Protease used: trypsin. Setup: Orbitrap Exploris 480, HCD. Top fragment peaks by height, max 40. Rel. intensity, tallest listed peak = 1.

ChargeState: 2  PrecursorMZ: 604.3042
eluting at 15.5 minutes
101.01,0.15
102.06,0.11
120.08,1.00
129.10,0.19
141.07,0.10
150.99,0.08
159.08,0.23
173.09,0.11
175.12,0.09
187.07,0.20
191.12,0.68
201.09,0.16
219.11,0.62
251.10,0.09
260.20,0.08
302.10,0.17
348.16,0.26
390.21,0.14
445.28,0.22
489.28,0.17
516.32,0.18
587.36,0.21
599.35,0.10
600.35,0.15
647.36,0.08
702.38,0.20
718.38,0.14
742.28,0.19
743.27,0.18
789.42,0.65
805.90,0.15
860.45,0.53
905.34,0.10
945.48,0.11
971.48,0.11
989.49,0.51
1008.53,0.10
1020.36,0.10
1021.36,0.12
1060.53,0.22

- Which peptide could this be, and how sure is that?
  FAEASDAAGQLK (secure)

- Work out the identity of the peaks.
  immonium F 120.08
a2 191.12
y8 789.42
b2 219.11
y9 860.45
y10 989.49
b3 348.16
AS internal 159.08
y4 445.28
y11 1060.53
y6 587.36
y7 702.38
DA internal 187.07
y1-H2O 129.10
y5 516.32
AE internal 201.09
AE-CO internal 173.09
y10-H2O 971.48
immonium E 102.06
AS-H2O internal 141.07
y2 260.20

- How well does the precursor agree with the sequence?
  Compared with the calculated m/z (604.3013), the error amounts to +4.8 ppm.

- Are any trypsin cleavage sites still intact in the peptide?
  No.

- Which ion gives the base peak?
  Peak at m/z 120.08, assigned immonium F: the immonium ion of phenylalanine.